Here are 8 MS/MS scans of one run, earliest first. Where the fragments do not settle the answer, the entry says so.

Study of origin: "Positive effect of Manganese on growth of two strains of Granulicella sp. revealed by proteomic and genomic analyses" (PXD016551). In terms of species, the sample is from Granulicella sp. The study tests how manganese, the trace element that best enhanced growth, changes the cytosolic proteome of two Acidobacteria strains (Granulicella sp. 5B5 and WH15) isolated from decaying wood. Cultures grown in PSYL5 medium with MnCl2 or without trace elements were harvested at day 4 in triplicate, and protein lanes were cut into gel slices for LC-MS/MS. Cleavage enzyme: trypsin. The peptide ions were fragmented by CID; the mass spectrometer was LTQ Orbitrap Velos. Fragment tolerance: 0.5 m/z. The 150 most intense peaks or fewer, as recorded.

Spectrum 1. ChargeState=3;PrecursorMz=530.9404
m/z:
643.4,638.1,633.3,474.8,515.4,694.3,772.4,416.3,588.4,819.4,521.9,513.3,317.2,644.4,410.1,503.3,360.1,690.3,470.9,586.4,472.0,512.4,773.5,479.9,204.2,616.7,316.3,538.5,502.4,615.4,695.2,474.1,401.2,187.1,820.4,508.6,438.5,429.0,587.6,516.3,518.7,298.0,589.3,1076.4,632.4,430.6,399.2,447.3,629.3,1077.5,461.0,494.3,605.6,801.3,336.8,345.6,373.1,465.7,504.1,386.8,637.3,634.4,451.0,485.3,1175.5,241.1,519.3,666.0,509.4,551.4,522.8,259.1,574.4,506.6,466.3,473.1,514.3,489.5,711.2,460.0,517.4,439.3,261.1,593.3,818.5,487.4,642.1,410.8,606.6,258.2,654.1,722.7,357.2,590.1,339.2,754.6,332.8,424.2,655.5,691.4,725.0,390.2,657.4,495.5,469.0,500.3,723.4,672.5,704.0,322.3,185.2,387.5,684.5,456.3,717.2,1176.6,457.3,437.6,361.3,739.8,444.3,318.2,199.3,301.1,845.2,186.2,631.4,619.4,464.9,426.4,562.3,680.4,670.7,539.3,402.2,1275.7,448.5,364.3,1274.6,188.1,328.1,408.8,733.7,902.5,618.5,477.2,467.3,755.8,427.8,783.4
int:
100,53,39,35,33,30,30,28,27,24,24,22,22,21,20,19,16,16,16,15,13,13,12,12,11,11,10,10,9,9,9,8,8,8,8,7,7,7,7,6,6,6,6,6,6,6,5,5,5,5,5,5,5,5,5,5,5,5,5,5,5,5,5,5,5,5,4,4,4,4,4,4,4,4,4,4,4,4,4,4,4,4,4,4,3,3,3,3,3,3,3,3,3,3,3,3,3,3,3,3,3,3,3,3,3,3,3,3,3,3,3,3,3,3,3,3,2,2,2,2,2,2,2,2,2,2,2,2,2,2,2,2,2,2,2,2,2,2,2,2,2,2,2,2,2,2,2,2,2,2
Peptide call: M[Oxidation]IVSN[Deamidated]AGEEGAVVIGK
How sure: high
Modified residues: oxidation on M1 and deamidation on N5
Matched intensity: 57%
Bonds covered: 13 of 15
Neutral mass: 1589.799 Da
Fragment matches: 187.1 = y2-NH3; 204.2 = y2; 261.1 = b2; 317.2 = y3; 360.1 = b3; 361.3 = b3 isotope; 401.2 = b8-H2O 2+; 410.1 = b8 2+; 416.3 = y4; 447.3 = b4; 470.9 = y10-H2O 2+; 474.8 = b9 2+; 479.9 = y10 2+; 503.3 = b10 2+; 515.4 = y5; 516.3 = y5 isotope; 562.3 = b5; 586.4 = y6; 588.4 = b12 2+; 616.7 = y13 2+; 633.3 = b6; 634.4 = b6 isotope; 638.1 = b13 2+; 643.4 = y7; 644.4 = y7 isotope; 690.3 = b7; 691.4 = b7 isotope; 694.3 = b14 2+; 772.4 = y8; 773.5 = y8 isotope; 819.4 = b8; 820.4 = b8 isotope; 1076.4 = b11; 1175.5 = b12; 1176.6 = b12 isotope; 1274.6 = b13

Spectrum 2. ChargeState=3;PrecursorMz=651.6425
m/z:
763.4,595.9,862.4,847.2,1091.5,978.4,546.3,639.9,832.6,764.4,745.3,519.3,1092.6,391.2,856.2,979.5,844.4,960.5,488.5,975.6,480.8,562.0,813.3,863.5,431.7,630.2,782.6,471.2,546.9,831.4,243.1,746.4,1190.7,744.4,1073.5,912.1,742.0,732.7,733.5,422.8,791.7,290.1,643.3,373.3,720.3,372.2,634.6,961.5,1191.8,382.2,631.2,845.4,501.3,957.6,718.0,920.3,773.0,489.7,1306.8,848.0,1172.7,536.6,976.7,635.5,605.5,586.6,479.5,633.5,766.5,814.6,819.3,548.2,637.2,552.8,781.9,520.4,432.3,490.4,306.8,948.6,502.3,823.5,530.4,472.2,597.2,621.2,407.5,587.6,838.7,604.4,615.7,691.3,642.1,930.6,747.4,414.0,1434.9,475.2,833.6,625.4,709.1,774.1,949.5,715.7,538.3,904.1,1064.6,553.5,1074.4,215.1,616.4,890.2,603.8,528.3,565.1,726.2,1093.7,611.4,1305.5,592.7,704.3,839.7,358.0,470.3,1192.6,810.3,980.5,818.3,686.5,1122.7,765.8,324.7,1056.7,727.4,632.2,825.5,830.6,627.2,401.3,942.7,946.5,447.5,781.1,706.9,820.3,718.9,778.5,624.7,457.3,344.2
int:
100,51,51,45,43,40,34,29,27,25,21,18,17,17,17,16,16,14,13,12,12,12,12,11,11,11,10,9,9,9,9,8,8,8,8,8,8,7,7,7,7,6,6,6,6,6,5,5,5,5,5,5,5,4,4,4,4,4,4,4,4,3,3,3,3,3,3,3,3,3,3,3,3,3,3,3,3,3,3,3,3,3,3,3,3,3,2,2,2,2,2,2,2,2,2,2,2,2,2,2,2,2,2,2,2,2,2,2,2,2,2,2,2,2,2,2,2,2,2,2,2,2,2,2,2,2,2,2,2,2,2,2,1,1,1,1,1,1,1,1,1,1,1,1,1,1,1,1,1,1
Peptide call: VEEVGDTTFLVDQ[Deamidated]QTDR
How sure: high
Modified residues: deamidation on Q13
Matched intensity: 62%
Bonds covered: 7 of 16
Neutral mass: 1951.906 Da
Fragment matches: 290.1 = y2; 382.2 = y6 2+; 391.2 = y3; 431.7 = y7 2+; 480.8 = b9-H2O 2+; 488.5 = y8 2+; 489.7 = b9 2+; 501.3 = y4-H2O; 519.3 = y4; 520.4 = y4 isotope; 546.3 = b10 2+; 562.0 = y9 2+; 595.9 = b11 2+; 630.2 = y5-H2O; 631.2 = y5-H2O isotope; 718.0 = b13 2+; 745.3 = y6-H2O; 746.4 = y6-H2O isotope; 763.4 = y6; 764.4 = y6 isotope; 781.9 = b14 2+; 813.3 = b8-H2O; 831.4 = b8; 832.6 = b15 2+; 844.4 = y7-H2O; 862.4 = y7; 863.5 = y7 isotope; 960.5 = b9-H2O; 961.5 = b9-H2O isotope; 975.6 = y8; 976.7 = y8 isotope; 978.4 = b9; 979.5 = b9 isotope; 1073.5 = b10-H2O; 1074.4 = b10-H2O isotope; 1091.5 = b10; 1092.6 = b10 isotope; 1190.7 = b11; 1191.8 = b11 isotope

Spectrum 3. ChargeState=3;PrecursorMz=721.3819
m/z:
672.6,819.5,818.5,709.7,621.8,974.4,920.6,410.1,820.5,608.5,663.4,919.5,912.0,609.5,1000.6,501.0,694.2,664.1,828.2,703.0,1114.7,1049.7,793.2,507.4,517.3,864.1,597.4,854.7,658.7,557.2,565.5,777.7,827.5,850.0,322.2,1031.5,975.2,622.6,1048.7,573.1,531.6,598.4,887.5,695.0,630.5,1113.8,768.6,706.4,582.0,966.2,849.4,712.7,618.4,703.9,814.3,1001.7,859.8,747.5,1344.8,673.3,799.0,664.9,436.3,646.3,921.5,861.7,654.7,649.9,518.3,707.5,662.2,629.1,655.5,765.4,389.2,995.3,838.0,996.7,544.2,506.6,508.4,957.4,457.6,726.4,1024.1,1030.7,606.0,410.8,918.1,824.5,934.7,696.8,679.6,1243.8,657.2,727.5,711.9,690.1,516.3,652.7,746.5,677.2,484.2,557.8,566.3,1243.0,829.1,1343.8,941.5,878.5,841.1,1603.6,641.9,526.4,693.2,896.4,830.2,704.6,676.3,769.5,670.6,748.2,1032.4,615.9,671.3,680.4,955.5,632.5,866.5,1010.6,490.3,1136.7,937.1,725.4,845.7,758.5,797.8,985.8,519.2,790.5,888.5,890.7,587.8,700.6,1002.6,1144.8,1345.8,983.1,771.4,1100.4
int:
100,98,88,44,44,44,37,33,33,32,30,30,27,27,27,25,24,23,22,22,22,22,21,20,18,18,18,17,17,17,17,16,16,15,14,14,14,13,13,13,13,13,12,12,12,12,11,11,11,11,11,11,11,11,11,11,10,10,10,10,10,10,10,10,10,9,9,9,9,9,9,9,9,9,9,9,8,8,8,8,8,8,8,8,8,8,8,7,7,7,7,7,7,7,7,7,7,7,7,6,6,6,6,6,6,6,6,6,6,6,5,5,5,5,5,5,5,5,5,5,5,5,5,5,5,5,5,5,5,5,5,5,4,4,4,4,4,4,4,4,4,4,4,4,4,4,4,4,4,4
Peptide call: GLM[Oxidation]AKPSGEIIETPITANFR selected as M+1
How sure: moderate
Lower-ranked matches: GLM[Oxidation]AKPSGEIIETPITAN[Deamidated]FR (very low)
Neutral mass: 2161.124 Da (M+1 peak)
Fragment matches, assuming the first: 322.2 = y2; 389.2 = b4; 410.1 = y7 2+; 436.3 = y3; 501.0 = b10 2+; 507.4 = y4; 508.4 = y4 isotope; 517.3 = b5; 557.2 = b11 2+; 597.4 = b6-NH3; 608.5 = y5; 621.8 = b12 2+; 672.6 = b13 2+; 758.5 = b8; 768.6 = b15-H2O 2+; 777.7 = b15 2+; 818.5 = y7; 828.2 = b16 2+; 854.7 = b17-H2O 2+; 887.5 = b9; 888.5 = b9 isotope; 919.5 = y8; 920.6 = b18 2+; 1000.6 = b10; 1001.7 = b10 isotope; 1031.5 = y9-NH3; 1032.4 = y9-NH3 isotope; 1048.7 = y9; 1113.8 = b11; 1343.8 = b13

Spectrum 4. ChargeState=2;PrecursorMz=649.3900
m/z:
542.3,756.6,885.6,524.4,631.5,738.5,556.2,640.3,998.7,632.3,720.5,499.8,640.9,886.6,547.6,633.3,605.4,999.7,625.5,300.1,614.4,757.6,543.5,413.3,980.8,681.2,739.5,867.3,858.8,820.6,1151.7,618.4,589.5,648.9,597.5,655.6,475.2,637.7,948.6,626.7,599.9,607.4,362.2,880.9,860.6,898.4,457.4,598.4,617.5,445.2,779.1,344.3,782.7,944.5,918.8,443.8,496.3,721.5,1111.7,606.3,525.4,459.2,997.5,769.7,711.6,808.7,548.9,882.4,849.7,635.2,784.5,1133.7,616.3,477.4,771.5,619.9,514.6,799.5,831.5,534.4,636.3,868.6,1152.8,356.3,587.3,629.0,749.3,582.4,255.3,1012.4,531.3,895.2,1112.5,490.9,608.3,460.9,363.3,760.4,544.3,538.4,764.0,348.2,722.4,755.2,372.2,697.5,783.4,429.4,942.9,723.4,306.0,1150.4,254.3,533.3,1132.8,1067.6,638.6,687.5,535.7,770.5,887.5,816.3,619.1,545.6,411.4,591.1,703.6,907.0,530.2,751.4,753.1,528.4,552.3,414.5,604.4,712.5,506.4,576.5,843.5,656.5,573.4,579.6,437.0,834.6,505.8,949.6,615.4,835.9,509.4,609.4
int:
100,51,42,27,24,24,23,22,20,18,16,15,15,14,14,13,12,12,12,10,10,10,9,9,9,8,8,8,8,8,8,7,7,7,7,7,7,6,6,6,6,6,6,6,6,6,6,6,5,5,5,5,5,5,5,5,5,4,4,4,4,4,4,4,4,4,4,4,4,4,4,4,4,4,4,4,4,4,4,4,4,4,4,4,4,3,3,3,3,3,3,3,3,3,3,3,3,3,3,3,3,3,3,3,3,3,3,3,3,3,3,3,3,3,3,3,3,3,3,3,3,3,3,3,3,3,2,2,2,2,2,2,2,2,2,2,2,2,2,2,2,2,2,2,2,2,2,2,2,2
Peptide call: SVILE[Methyl]SLPLGQK
How sure: high
Modified residues: methylation on E5
Matched intensity: 44%
Bonds covered: 7 of 11
Neutral mass: 1296.765 Da
Fragment matches: 300.1 = b3; 413.3 = b4; 414.5 = b4 isotope; 445.2 = y4; 499.8 = y9 2+; 524.4 = y5-H2O; 538.4 = b5-H2O; 542.3 = y5; 543.5 = y5 isotope; 556.2 = b5; 625.5 = b6-H2O; 626.7 = b6-H2O isotope; 640.3 = precursor-H2O 2+; 738.5 = b7-H2O; 739.5 = b7-H2O isotope; 756.6 = b7; 757.6 = b7 isotope; 885.6 = y8; 886.6 = y8 isotope; 948.6 = b9-H2O; 949.6 = b9-H2O isotope; 998.7 = y9; 999.7 = y9 isotope; 1111.7 = y10; 1151.7 = b11; 1152.8 = b11 isotope

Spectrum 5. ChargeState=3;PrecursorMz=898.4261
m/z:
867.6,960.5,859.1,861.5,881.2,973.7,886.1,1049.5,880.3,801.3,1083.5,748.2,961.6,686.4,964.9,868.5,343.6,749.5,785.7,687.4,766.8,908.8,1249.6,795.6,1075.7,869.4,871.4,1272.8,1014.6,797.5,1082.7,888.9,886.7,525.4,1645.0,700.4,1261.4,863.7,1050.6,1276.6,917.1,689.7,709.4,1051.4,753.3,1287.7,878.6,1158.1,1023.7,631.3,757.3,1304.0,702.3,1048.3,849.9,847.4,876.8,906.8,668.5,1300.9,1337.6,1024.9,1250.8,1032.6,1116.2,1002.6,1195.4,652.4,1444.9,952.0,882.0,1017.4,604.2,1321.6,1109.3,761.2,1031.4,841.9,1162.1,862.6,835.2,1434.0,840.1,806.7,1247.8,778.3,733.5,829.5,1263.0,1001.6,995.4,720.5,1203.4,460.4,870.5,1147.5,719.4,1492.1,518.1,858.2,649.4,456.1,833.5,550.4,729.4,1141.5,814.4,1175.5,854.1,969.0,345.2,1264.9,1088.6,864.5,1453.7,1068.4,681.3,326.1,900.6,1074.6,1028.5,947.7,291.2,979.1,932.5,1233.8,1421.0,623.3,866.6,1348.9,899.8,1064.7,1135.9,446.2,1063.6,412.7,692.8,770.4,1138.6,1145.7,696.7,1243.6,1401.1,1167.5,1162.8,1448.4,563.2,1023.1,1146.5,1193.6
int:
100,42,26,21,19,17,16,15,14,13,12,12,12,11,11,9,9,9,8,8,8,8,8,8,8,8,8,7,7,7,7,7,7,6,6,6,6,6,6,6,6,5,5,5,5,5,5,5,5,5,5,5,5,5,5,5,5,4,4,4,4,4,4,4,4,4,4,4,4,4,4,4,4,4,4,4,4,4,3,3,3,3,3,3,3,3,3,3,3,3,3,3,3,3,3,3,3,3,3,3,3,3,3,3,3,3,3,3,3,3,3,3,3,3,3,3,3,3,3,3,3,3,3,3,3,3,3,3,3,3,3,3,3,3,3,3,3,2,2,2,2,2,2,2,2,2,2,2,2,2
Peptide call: AEGYEVVLVN[Deamidated]SNPASIM[Oxidation]TDPEVADR
How sure: low
Lower-ranked matches: AEGYEVVLVNSN[Deamidated]PASIM[Oxidation]TDPEVADR (low)
Neutral mass: 2692.256 Da
Fragment matches, assuming the first: 343.6 = y6 2+; 649.4 = b6; 686.4 = y6; 748.2 = b7; 766.8 = y14 2+ or b15 2+; 801.3 = y7; 861.5 = b8; 862.6 = b8 isotope; 867.6 = y16 2+; 960.5 = b9; 961.6 = b9 isotope; 964.9 = y18-H2O 2+ or y18-NH3 2+; 973.7 = y18 2+; 1049.5 = y9; 1050.6 = y9 isotope; 1249.6 = y11; 1250.8 = y11 isotope; 1276.6 = b12

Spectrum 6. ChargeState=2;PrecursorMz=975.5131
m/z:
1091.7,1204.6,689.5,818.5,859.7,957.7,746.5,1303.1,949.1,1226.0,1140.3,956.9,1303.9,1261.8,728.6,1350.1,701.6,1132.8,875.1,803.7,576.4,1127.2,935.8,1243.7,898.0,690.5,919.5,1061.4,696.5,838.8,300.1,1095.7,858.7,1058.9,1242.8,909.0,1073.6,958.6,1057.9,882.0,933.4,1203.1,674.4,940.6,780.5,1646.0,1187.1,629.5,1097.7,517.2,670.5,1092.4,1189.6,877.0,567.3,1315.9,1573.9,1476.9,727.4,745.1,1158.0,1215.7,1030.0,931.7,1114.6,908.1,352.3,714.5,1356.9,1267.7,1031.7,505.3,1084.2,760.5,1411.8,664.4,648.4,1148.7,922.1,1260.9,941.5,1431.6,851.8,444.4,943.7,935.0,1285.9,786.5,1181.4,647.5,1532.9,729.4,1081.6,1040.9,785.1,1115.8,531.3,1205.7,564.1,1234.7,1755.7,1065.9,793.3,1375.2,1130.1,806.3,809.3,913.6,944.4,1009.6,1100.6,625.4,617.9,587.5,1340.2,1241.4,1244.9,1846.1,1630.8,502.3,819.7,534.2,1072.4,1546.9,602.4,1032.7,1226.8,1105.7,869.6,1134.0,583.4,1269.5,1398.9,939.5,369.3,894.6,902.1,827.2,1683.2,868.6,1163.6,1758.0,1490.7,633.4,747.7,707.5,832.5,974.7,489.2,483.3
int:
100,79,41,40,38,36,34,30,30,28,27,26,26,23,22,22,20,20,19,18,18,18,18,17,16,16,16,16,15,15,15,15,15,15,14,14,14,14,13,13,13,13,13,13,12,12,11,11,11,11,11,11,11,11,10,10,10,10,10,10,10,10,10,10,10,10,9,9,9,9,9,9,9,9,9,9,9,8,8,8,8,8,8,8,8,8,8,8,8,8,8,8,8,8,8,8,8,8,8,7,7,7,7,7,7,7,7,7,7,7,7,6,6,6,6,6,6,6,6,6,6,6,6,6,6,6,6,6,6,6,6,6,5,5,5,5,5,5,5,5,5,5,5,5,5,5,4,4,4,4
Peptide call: ALAYDIVLN[Deamidated]GTELGSGSIR
How sure: high
Modified residues: deamidation on N9
Matched intensity: 33%
Bonds covered: 7 of 18
Neutral mass: 1949.012 Da
Fragment matches: 576.4 = y6; 629.5 = b6-H2O; 647.5 = b6; 689.5 = y7; 690.5 = y7 isotope; 728.6 = b7-H2O; 729.4 = b7-H2O isotope; 746.5 = b7; 747.7 = b7 isotope; 818.5 = y8; 819.7 = y8 isotope; 859.7 = b8; 919.5 = y9; 957.7 = b9-NH3; 1031.7 = b10; 1032.7 = b10 isotope; 1073.6 = y11-H2O; 1091.7 = y11; 1114.6 = b11-H2O; 1132.8 = b11; 1204.6 = y12; 1205.7 = y12 isotope; 1243.7 = b12-H2O; 1261.8 = b12; 1356.9 = b13-H2O; 1398.9 = y14-H2O; 1758.0 = b18-H2O

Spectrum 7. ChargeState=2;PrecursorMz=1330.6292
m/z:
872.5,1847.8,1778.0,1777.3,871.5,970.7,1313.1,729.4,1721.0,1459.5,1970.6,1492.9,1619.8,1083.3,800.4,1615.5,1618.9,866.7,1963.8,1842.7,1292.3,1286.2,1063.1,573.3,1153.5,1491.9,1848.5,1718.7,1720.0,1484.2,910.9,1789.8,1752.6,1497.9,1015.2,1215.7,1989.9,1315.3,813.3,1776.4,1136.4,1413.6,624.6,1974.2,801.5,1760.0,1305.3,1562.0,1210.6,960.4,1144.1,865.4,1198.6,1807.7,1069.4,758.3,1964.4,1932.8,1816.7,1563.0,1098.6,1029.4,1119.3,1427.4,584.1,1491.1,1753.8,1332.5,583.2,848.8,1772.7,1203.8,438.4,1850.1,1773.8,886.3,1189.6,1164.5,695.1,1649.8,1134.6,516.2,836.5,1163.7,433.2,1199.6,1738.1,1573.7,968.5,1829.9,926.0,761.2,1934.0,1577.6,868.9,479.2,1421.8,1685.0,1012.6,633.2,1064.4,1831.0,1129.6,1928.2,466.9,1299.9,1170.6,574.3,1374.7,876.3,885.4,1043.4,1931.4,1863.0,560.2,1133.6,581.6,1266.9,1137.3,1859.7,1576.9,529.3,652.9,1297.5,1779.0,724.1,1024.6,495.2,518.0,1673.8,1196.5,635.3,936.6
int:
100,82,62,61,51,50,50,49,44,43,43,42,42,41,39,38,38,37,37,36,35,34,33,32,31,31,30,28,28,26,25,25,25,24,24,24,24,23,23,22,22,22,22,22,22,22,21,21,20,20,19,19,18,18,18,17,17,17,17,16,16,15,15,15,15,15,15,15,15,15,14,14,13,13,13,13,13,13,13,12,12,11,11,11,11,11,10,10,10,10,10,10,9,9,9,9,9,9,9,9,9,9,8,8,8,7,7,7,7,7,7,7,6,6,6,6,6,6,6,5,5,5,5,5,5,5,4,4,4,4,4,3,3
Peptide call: EAN[Deamidated]YGYNAGTGAYEDLVAAGVIDPTK
How sure: moderate
Lower-ranked matches: EANYGYN[Deamidated]AGTGAYEDLVAAGVIDPTK (very low)
Neutral mass: 2659.244 Da
Fragment matches, assuming the first: 479.2 = b4; 573.3 = y5; 574.3 = y5 isotope; 729.4 = y7; 800.4 = y8; 801.5 = y8 isotope; 813.3 = b7; 871.5 = y9; 970.7 = y10; 1024.6 = b10-H2O; 1063.1 = y21 2+; 1153.5 = b12-NH3; 1170.6 = b12; 1198.6 = y12; 1199.6 = y12 isotope; 1562.0 = y15; 1563.0 = y15 isotope; 1577.6 = b15; 1618.9 = y16; 1619.8 = y16 isotope; 1673.8 = b16-NH3; 1772.7 = b17-NH3; 1773.8 = b17-NH3 isotope; 1789.8 = b17; 1829.9 = y19-H2O; 1831.0 = y19-H2O isotope; 1842.7 = b18-H2O; 1847.8 = y19

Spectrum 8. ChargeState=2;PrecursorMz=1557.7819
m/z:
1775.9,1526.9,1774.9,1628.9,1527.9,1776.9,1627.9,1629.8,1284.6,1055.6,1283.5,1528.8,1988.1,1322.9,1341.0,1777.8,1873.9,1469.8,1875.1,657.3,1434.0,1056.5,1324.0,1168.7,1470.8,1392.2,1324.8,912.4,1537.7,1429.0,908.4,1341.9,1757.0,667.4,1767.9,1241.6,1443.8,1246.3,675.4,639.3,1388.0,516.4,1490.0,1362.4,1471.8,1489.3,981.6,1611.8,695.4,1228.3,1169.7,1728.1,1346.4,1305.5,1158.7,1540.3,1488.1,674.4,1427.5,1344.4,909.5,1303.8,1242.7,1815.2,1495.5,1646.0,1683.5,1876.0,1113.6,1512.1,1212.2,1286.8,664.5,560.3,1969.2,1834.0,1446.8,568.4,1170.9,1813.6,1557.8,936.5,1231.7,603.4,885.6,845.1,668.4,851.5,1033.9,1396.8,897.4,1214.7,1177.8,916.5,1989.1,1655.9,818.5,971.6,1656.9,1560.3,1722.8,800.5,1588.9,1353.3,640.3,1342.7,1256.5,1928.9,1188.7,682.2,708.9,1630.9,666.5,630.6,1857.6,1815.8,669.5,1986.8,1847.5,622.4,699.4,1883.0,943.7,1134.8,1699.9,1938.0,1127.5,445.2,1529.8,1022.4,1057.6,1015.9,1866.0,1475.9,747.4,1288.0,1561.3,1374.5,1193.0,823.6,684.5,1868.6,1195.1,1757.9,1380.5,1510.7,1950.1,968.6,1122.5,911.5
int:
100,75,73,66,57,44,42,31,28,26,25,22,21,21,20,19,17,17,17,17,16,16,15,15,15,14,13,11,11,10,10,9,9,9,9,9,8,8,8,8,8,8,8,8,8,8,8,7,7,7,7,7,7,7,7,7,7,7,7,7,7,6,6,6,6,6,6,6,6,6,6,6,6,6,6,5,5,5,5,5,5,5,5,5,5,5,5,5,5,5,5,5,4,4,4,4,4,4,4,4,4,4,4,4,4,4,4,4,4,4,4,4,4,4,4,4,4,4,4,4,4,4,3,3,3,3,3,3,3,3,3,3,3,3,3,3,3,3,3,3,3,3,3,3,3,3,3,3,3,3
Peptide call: no peptide assigned
Neutral mass: 3113.549 Da